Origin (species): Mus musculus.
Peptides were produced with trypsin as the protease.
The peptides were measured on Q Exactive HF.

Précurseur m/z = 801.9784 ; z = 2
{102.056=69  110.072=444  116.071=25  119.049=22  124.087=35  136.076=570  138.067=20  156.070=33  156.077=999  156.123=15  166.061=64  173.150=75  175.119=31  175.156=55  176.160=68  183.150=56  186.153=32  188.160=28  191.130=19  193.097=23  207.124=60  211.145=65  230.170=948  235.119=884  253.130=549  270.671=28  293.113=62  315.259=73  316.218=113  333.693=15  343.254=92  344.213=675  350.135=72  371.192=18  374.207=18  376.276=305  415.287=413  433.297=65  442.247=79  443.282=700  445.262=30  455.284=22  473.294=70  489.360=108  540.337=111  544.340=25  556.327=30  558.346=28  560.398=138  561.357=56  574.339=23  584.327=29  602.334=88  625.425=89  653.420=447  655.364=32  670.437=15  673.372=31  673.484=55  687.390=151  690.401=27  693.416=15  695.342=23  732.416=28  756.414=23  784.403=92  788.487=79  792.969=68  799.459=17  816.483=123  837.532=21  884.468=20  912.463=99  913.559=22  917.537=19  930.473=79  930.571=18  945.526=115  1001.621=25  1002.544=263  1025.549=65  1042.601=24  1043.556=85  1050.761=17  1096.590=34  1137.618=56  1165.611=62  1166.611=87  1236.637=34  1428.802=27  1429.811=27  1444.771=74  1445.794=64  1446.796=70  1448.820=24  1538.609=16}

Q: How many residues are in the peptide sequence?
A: Residue count: 10.

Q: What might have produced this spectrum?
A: [TMT6plex]-NTLEILEQGK[TMT6plex] (confidence 99%)

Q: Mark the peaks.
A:
376.276: y1
433.297: y2
561.357: y3
690.401: y4
344.213: b1
445.262: b2
558.346: b3
687.390: b4
913.559: b6
1042.601: b7
415.287: y2-H2O
673.372: y4-NH3
540.337: b3-H2O
316.218: a1
792.969: precursor-H2O²⁺
102.056: E immonium
230.170: tag ion

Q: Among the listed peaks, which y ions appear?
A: y1, y2, y3 and y4.

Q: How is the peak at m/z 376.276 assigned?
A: What appears at m/z 376.276 is y1, namely the last residue (K), charge 1+.

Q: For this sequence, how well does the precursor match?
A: The calculated m/z is 801.9770, so the error is +1.8 ppm.

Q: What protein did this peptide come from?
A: Thiosulfate sulfurtransferase/rhodanese-like domain-containing protein 3 (Tstd3, Q9D0B5), residues 63 to 72.